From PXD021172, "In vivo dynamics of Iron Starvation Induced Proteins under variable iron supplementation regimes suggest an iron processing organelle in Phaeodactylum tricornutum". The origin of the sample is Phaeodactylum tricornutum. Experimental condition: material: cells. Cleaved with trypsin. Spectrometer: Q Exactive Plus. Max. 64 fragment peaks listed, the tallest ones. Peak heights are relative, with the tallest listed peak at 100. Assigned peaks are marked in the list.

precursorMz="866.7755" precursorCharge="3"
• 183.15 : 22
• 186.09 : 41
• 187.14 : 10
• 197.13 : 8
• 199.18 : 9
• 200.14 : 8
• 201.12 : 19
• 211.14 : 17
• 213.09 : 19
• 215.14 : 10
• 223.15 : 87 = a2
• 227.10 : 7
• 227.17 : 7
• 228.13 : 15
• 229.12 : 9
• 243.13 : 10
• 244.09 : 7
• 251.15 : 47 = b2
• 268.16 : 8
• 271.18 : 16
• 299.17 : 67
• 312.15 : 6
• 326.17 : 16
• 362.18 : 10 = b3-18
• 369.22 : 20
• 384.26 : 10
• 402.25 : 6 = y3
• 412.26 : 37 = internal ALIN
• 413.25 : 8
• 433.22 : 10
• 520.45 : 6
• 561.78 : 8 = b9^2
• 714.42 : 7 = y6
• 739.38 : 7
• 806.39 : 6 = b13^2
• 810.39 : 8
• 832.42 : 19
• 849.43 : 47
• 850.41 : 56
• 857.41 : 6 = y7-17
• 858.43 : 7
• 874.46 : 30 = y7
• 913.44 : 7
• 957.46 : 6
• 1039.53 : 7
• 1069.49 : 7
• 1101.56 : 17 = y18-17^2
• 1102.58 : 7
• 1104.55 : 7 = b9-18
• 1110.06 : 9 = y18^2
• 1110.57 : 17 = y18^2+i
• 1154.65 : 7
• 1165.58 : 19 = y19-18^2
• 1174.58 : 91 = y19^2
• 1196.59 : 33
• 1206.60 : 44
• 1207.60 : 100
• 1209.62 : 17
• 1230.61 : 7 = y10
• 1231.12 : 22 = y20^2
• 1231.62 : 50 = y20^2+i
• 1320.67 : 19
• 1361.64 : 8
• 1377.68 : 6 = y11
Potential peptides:
#1 HIEQELTRDVFENLC(cam)QALINR (confidence 99%)
PTMs: carbamidomethylation on C15
Formula: C111H180N34O36S
Calculated monoisotopic mass: 2597.3020 Da
Matched intensity: 38%
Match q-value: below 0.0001
Protein match: Chaperone protein dnaK (dnaK, A0T0H7)
Residues: 290-310
Protein's organism: Phaeodactylum tricornutum
Measured neutral mass: 2597.305 Da